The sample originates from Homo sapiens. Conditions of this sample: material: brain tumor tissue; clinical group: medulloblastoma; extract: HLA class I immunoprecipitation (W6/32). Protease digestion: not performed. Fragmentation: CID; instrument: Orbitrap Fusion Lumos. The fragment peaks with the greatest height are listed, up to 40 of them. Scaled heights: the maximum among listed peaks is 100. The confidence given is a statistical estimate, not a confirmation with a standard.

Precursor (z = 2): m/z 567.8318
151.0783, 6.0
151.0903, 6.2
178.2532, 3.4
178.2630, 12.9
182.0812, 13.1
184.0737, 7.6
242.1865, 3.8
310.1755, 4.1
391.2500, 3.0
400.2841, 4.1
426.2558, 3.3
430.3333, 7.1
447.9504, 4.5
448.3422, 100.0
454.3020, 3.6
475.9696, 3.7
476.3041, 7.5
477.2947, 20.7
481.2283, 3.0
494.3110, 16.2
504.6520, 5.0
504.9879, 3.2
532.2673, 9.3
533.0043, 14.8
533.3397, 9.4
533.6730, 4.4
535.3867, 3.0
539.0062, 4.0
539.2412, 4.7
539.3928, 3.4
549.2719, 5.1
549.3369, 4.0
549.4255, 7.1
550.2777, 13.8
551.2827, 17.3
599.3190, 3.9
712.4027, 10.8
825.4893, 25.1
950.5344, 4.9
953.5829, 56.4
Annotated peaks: y1 +Y at 182.0812, y2 +K at 310.1755, y7 at 950.5344, b5 at 599.3190, b6 +I at 712.4027, b7 +L at 825.4893, b8 +K at 953.5829, b8^2 at 477.2947
Peptide candidates:
1. AIWDLILKY - 0.90
Elemental formula: C57H87N11O13
Calculated monoisotopic mass: 1133.6485 Da
Bond coverage: 5 of 8
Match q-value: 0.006
Protein's organism: Homo sapiens
Observed mass: 1133.649 Da